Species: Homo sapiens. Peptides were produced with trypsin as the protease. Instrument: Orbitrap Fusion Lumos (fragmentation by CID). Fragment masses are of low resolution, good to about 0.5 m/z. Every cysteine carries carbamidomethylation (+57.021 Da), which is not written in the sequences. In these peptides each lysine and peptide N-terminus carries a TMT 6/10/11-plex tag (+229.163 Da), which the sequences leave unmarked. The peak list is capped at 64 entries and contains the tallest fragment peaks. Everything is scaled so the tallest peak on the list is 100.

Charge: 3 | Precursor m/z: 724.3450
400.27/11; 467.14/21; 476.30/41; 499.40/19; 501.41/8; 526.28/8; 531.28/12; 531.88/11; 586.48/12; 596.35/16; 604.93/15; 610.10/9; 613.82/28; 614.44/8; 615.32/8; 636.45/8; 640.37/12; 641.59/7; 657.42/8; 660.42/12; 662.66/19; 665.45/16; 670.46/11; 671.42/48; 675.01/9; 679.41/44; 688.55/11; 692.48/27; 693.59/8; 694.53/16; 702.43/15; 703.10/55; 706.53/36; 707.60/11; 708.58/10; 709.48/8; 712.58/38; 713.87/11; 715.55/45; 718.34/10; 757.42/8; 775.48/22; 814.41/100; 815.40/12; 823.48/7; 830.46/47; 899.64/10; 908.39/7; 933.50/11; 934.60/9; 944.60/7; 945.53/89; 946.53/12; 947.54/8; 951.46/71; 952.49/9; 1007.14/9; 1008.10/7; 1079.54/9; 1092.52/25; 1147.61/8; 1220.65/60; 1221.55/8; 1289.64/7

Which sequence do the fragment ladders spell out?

The precursor at m/z 724.3450 with charge 3+ has a neutral mass of 2170.013 Da.

y fragments, read from the C-terminus, starting with one water and one proton (19.018):
y 526.28: +507.26 = residues not identified by this step
y 640.37: +114.09 = N
y 814.41: +174.04 = possibly S + S
y 951.46: +137.05 = H
y 1079.54: +128.08 = Q
Delta mass, final y ion to intact peptide (MH+): 1091.48 = residues not identified by this step

Stepping through the b ions from the N-terminus, beginning from a proton (1.007):
b2 400.27: +399.26 = a gap consistent with A + V, or G + L/I, after taking off the terminal +229.16
b3 499.40: +99.13 = V
b4 586.48: +87.08 = S
b5 715.55: +129.07 = E
b6 830.46: +114.91 = D
b7 945.53: +115.07 = D
b8 1092.52: +146.99 = F
b9 1220.65: +128.13 = Q

Putting the steps together: [399.26]VSEDDFQH[174.04]N[507.26]. This is not a full sequence.

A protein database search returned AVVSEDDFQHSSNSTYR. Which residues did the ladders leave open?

[TMT6plex]-AV weighs 399.268, for the gap of 399.26.
SS weighs 174.064, for the gap of 174.04.
STYR weighs 507.244, for the gap of 507.26.
Its calculated mass is 2170.013 Da, and the precursor gives 2170.013.

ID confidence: 99%
Annotated peaks: [(400.27, "b2"), (476.30, "y8(2+)"), (499.40, "b3"), (526.28, "y4"), (586.48, "b4"), (604.93, "y10-H2O(2+)"), (613.82, "y10(2+)"), (640.37, "y5"), (670.46, "b10-H2O(2+)"), (671.42, "y11(2+)"), (679.41, "b10(2+)"), (713.87, "b11-H2O(2+)"), (715.55, "b5"), (718.34, "prec-H2O(3+)"), (757.42, "b12-H2O(2+)"), (814.41, "y7"), (815.40, "y7 13C"), (823.48, "b13(2+)"), (830.46, "b6"), (908.39, "b15-H2O(2+)"), (933.50, "y8-H2O"), (945.53, "b7"), (946.53, "b7 13C"), (951.46, "y8"), (952.49, "y8 13C"), (1079.54, "y9"), (1092.52, "b8"), (1220.65, "b9"), (1221.55, "b9 13C")]